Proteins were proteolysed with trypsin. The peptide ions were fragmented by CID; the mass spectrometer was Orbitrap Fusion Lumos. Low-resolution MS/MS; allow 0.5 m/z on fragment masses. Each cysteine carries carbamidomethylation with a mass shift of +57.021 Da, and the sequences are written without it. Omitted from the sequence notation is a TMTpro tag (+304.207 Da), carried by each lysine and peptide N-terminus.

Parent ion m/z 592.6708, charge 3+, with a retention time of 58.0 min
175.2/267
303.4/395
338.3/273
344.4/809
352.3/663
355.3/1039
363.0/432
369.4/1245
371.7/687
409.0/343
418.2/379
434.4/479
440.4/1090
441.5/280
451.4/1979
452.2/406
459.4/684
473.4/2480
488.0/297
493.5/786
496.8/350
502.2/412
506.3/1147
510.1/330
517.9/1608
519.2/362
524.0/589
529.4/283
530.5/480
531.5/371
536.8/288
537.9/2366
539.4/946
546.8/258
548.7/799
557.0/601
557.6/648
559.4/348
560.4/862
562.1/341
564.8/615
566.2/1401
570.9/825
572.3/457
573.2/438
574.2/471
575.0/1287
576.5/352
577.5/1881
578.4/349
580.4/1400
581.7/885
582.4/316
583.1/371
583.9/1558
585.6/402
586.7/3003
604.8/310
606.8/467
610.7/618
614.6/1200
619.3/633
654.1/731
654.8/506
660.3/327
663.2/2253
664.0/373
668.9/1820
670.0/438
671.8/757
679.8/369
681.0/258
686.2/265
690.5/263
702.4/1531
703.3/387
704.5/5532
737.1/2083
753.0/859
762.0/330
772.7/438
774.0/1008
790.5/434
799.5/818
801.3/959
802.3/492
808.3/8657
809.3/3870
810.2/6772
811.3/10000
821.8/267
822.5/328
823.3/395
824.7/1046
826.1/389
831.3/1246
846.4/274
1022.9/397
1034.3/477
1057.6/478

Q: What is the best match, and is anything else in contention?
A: LLREEEYVAPPR
Assignment confidence: 99%

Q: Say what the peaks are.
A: b9^2 = 704.5, precursor-H2O^3 = 586.7, b5^2 = 473.4, b6^2 = 537.9, b8^2 = 668.9, y6 = 702.4, y7 = 831.3, y3 = 369.4, y10-H2O^2 = 614.6, y4 = 440.4, b11^2 = 801.3, y5 = 539.4, b10^2 = 753.0, b4-NH3 = 799.5, b3^2 = 344.4, y6 13C = 703.3, y4 13C = 441.5, y1 = 175.2

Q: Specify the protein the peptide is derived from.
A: E3 ubiquitin ligase TRAF3IP2 (TRAF3IP2, O43734), residues 552 to 563.

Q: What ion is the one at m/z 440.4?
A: The peak at m/z 440.4 is the ion y4, which here means the last 4 residues (APPR), charge 1+.

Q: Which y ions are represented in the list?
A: y1, y3, y4, y5, y6 and y7.